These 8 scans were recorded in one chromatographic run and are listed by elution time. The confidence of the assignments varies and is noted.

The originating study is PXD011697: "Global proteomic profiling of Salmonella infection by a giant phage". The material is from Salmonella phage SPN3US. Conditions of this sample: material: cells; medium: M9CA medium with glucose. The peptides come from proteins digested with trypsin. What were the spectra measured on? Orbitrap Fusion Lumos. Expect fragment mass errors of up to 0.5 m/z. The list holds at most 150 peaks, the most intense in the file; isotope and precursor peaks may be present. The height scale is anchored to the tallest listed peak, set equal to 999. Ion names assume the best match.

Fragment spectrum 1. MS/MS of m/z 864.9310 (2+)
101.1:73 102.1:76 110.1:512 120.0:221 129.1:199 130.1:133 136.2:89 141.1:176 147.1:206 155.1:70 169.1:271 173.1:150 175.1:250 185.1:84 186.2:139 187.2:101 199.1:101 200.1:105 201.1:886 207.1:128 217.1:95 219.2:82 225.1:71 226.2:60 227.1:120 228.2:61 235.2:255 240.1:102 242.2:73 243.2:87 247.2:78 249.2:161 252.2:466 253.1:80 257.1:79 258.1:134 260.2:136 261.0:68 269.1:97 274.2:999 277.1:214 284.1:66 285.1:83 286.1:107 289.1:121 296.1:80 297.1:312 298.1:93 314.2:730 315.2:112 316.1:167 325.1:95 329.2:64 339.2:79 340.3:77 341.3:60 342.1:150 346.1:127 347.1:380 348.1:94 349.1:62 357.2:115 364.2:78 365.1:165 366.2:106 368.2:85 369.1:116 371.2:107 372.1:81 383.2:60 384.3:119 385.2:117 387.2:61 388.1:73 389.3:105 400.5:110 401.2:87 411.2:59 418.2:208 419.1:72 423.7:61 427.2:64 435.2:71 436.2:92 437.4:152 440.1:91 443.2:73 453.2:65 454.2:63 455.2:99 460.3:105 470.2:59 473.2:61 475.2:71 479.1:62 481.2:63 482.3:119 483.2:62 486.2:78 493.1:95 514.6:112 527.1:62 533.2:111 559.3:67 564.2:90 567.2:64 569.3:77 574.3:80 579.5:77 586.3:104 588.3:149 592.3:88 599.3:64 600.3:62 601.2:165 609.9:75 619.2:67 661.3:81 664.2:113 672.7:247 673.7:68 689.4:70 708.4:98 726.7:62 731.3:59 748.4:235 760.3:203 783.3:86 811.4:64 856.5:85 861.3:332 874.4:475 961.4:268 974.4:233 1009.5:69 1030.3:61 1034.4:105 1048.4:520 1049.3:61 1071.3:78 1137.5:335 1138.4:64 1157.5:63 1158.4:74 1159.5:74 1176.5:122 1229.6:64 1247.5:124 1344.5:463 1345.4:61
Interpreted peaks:
m/z 274.2: y2
m/z 201.1: b2
m/z 314.2: b3
m/z 1048.4: y9
m/z 874.4: y7
m/z 1344.5: y12
m/z 961.4: y8
m/z 175.1: y1
m/z 760.3: y6-NH3
m/z 173.1: a2
m/z 1247.5: y11
m/z 1176.5: y10
m/z 482.3: b5
m/z 385.2: b4
m/z 357.2: a4
m/z 664.2: b7-NH3
m/z 286.1: a3
m/z 460.3: y4
m/z 389.3: y3
m/z 708.4: y13++
m/z 296.1: b3-H2O
m/z 257.1: y2-NH3
m/z 443.2: y4-NH3
m/z 559.3: y5
m/z 1229.6: y11-H2O
m/z 481.2: y8++
m/z 1345.4: y12 isotope
m/z 1049.3: y9 isotope
Interpretation: AELAPAQSSPW[Dioxidation]VADVR
Reliability: 0.85
Formula: C75H117N21O26

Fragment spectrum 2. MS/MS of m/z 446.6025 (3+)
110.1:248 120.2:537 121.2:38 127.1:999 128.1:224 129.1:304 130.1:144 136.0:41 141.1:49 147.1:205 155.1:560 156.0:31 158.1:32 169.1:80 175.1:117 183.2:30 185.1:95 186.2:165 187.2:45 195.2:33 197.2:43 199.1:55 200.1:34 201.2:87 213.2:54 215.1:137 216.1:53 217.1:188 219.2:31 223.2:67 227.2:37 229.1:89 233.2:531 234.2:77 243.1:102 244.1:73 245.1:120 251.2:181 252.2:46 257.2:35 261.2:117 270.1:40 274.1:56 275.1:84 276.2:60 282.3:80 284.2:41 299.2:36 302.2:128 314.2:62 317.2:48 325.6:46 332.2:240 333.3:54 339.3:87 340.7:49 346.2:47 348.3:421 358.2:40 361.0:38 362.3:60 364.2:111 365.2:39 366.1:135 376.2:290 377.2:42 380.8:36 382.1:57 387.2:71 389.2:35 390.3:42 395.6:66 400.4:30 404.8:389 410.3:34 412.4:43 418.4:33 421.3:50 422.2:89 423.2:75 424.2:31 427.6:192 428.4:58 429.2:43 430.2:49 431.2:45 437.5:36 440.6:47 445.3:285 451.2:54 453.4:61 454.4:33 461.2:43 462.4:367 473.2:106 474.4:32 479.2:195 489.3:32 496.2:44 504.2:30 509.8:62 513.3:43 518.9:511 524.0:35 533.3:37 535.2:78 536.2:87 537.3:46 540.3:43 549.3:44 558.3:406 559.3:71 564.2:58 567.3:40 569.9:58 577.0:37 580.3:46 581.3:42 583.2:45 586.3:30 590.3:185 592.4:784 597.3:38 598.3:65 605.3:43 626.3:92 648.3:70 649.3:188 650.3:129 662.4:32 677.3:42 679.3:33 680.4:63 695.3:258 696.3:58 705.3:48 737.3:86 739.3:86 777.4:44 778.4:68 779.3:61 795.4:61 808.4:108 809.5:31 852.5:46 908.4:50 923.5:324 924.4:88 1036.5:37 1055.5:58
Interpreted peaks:
m/z 127.1: a2
m/z 592.4: y9++
m/z 155.1: b2
m/z 120.2: imm. F
m/z 518.9: y8++
m/z 348.3: y5++
m/z 558.3: y4
m/z 404.8: y6++
m/z 462.4: y7++
m/z 923.5: y7
m/z 129.1: y1-H2O
m/z 695.3: y5
m/z 110.1: imm. H
m/z 332.2: y2
m/z 147.1: y1
m/z 302.2: b3
m/z 808.4: y6
m/z 924.4: y7 isotope
m/z 559.3: y4 isotope
m/z 696.3: y5 isotope
m/z 274.1: a3
m/z 1036.5: y8
m/z 809.5: y6 isotope
Interpretation: GPFIDLHLLK[Carbamidomethyl]K
Reliability: 0.75

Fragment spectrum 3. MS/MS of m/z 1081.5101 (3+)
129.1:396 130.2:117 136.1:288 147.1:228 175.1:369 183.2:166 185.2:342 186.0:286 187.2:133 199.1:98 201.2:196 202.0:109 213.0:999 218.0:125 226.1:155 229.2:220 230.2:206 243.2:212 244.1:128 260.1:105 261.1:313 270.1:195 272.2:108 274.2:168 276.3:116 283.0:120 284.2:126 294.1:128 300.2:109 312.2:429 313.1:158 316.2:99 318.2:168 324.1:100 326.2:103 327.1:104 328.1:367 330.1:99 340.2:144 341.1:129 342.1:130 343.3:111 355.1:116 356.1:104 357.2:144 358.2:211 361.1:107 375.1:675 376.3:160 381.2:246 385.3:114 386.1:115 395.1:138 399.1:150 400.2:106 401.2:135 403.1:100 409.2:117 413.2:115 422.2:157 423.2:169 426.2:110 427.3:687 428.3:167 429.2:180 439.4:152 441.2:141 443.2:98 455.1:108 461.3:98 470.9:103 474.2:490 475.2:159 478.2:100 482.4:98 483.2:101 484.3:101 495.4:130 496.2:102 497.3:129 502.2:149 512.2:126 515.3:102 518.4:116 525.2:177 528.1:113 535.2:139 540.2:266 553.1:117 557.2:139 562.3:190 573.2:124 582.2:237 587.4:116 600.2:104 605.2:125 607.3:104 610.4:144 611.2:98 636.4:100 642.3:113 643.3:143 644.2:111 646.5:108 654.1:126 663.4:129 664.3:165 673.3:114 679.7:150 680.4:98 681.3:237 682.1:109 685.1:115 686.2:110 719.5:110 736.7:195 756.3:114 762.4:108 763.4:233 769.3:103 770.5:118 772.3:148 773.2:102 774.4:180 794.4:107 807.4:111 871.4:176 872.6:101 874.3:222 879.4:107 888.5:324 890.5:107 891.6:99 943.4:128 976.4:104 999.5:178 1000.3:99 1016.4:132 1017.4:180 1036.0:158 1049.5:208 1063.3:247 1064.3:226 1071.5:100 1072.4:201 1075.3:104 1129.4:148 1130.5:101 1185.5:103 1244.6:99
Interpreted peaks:
m/z 375.1: y4
m/z 474.2: y5
m/z 129.1: y1-H2O
m/z 328.1: b6++
m/z 888.5: y9
m/z 261.1: y2
m/z 540.2: b5
m/z 147.1: y1
m/z 229.2: b2
m/z 243.2: y2-H2O
m/z 358.2: y4-NH3
m/z 774.4: y8
m/z 871.4: y9-NH3
m/z 318.2: y3
m/z 376.3: y4 isotope
m/z 475.2: y5 isotope
m/z 357.2: y4-H2O
m/z 441.2: b4
m/z 1016.4: y10
m/z 573.2: y6
m/z 756.3: b7
m/z 326.2: b3
m/z 1244.6: y12
Interpretation: LDPDVDTGDSDNRN[Deamidated]GQALLDLQNSNVVGGNK selected as M+1
Reliability: 0.75
Not ruled out: LDPDVDTGDSDN[Deamidated]RNGQALLDLQNSNVVGGNK selected as M+1 (0.10)

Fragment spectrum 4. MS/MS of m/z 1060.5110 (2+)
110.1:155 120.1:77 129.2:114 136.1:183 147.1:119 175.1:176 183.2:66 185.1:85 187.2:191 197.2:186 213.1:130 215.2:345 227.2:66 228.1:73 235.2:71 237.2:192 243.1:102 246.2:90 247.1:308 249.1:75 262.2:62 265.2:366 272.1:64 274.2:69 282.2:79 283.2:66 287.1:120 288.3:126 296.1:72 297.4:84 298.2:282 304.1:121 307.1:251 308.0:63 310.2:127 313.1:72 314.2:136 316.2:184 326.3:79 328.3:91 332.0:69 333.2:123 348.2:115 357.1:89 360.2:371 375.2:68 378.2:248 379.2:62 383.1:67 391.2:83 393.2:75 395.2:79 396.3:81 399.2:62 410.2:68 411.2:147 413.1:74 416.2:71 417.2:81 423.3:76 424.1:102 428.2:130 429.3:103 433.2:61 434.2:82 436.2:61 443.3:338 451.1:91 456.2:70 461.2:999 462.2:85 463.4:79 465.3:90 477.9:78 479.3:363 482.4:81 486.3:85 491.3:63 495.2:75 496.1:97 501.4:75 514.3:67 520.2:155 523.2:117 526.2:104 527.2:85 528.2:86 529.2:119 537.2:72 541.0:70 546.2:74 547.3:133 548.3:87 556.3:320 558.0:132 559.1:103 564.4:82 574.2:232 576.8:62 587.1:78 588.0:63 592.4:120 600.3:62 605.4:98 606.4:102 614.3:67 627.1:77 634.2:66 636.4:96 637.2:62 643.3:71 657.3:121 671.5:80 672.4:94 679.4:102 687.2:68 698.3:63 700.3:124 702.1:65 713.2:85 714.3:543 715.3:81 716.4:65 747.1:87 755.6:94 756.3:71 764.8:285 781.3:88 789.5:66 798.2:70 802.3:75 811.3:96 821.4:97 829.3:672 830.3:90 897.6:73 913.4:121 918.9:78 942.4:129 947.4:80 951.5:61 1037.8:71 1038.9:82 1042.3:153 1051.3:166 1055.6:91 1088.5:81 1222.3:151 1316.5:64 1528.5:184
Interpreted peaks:
m/z 461.2: b4-H2O
m/z 829.3: y7
m/z 714.3: y6
m/z 360.2: b3-H2O
m/z 265.2: b2
m/z 479.3: b4
m/z 247.1: b2-H2O
m/z 764.8: y13++
m/z 307.1: y2
m/z 378.2: b3
m/z 574.2: b5-H2O
m/z 237.2: a2
m/z 1528.5: y13
m/z 110.1: imm. H
m/z 520.2: y4
m/z 942.4: y8
m/z 657.3: y5
m/z 592.4: b5
m/z 147.1: y1
m/z 821.4: y14++
m/z 811.3: y7-H2O
m/z 451.1: a4
m/z 1055.6: y9
m/z 830.3: y7 isotope
m/z 528.2: y9++
m/z 462.2: b4-H2O isotope
m/z 564.4: a5
m/z 715.3: y6 isotope
m/z 1316.5: y11
m/z 379.2: b3 isotope
Interpretation: YTITLPDTC[Carbamidomethyl]LIN[Deamidated]GHNVC[Carbamidomethyl]K
Reliability: 0.98
Formula: C91H146N24O30S2

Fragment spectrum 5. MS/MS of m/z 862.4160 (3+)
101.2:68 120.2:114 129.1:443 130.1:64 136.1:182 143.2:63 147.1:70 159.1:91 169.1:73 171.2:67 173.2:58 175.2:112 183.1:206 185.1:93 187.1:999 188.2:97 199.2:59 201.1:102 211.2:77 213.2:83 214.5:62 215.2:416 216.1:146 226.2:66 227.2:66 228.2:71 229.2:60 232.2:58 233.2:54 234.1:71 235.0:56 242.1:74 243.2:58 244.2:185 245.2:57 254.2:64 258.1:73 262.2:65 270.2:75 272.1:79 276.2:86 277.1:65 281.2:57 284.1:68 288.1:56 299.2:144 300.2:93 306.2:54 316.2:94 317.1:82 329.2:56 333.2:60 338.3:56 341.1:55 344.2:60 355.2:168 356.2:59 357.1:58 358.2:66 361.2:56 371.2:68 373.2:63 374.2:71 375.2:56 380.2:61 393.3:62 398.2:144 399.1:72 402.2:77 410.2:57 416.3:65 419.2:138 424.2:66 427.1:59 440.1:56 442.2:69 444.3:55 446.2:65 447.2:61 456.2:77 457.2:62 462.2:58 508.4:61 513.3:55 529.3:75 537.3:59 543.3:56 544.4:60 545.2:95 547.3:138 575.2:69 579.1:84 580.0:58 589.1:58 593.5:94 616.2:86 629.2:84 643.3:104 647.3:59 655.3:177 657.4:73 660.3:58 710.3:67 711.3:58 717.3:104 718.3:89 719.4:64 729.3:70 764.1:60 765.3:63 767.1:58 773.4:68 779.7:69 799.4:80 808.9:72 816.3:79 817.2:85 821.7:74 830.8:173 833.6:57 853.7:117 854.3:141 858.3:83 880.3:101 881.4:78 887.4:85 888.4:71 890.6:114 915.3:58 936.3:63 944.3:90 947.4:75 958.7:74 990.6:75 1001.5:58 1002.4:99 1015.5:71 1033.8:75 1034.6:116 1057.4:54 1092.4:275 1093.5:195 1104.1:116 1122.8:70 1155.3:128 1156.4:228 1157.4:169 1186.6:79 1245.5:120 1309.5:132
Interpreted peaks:
m/z 215.2: y2-NH3
m/z 655.3: b5-NH3
m/z 398.2: b3-NH3
m/z 1104.1: b20-H2O++
m/z 175.2: y1
m/z 717.3: y7
m/z 545.2: y5
m/z 616.2: y6
m/z 887.4: y9
m/z 629.2: b10++ or y12++
m/z 799.4: y8-NH3
m/z 1186.6: b9
m/z 1015.5: y10
m/z 544.4: b4
m/z 232.2: y2
m/z 361.2: y3
m/z 1057.4: b8
Interpretation: ER[Deamidated]QEQQEQEAAELQAVTAIAEGR
Reliability: 0.35
Not ruled out: ERQEQQEQ[Deamidated]EAAELQAVTAIAEGR (0.20); ERQ[Deamidated]EQQEQEAAELQAVTAIAEGR (0.15); ERQEQ[Deamidated]QEQEAAELQAVTAIAEGR (0.10)
The peaks do not settle the modification site.

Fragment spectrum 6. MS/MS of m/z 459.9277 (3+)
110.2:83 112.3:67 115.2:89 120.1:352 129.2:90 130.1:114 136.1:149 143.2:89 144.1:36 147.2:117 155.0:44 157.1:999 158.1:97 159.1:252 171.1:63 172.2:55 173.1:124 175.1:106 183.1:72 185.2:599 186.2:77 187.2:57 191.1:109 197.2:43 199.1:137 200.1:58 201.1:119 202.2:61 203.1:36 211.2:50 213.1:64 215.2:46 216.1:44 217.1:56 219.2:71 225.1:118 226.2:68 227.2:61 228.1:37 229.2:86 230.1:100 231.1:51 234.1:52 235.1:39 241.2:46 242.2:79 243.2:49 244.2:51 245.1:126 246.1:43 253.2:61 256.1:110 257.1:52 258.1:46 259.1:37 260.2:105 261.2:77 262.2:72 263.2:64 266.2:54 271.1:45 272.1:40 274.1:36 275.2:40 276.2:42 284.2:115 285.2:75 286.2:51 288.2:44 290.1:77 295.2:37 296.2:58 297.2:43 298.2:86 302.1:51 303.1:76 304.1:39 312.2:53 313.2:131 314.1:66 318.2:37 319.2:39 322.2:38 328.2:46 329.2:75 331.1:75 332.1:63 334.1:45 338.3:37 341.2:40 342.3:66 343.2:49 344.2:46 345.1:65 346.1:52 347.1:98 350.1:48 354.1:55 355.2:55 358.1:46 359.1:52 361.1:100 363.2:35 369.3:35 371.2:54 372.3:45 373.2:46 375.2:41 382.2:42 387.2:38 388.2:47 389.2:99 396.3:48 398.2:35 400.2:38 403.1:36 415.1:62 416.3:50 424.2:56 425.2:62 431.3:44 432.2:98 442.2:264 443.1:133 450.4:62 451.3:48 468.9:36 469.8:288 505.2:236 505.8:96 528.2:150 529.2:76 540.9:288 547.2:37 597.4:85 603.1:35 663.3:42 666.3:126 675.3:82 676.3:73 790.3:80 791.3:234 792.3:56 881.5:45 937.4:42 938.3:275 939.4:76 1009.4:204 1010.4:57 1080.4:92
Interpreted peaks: no ion series assigned
Interpretation: not identified

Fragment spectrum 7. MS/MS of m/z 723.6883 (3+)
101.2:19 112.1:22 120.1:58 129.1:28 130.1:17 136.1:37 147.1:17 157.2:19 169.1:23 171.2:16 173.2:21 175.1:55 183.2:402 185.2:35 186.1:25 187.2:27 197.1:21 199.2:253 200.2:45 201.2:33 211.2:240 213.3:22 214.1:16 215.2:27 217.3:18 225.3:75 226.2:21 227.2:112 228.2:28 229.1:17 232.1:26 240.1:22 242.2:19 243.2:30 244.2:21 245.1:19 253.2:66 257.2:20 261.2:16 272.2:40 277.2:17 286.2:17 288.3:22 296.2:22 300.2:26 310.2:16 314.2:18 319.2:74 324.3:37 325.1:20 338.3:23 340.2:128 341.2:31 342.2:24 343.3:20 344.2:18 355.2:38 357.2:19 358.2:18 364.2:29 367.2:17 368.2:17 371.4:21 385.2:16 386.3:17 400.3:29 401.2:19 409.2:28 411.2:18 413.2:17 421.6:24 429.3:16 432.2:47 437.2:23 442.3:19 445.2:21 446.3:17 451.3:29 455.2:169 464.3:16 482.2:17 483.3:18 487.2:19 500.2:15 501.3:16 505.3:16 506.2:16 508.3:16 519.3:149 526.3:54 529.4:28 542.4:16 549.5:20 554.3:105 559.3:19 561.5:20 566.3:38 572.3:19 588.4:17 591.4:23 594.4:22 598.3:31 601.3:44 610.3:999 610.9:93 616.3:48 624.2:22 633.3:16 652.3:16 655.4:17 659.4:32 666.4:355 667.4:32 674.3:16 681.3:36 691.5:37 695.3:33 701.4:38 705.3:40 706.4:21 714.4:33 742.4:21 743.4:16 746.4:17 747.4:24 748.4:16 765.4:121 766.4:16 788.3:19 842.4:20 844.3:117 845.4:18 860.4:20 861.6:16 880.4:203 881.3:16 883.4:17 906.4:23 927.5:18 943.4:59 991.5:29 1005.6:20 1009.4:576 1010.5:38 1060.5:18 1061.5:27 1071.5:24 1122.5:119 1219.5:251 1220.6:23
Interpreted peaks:
m/z 844.3: y6
m/z 225.3: a2
m/z 253.2: b2
m/z 943.4: y7
m/z 120.1: imm. F
m/z 175.1: y1
m/z 616.3: b5
m/z 566.3: y4
m/z 136.1: imm. Y
m/z 681.3: y5
m/z 695.3: b6-H2O
m/z 598.3: b5-H2O
m/z 451.3: y3
m/z 400.3: b3
m/z 529.4: b4
m/z 1071.5: y8
m/z 112.1: a1
m/z 842.4: b7
m/z 845.4: y6 isotope
Interpretation: [Delta:H(2)C(2)]-LLFESPEQQQVYDDIYR
Reliability: 0.40

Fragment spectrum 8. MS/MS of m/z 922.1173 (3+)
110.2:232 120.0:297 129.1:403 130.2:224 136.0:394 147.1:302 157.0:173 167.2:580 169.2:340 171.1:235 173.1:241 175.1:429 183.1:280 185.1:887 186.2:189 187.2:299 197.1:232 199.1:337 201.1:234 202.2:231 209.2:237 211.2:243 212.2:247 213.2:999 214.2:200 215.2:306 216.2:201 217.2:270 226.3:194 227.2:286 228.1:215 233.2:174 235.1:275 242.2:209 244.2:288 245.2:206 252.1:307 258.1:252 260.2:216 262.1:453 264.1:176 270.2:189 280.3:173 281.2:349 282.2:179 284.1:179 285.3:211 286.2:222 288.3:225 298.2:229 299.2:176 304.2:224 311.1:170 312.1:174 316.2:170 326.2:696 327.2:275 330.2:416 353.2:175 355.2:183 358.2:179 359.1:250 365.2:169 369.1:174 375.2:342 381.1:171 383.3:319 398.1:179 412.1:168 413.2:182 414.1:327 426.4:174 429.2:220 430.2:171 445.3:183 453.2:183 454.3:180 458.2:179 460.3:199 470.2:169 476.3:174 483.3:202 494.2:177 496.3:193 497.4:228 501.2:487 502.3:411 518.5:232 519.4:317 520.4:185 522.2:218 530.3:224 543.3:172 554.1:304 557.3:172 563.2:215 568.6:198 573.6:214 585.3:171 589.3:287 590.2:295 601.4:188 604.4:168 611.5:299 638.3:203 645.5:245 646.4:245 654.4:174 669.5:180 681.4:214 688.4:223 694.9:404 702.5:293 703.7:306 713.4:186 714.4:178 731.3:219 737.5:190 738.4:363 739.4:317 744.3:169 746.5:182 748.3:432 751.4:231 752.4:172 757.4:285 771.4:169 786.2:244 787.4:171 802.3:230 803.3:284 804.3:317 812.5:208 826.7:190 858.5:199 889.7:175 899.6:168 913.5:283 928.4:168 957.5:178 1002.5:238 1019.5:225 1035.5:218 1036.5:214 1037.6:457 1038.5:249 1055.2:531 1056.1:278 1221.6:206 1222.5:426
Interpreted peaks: no ion series assigned
Interpretation: unassigned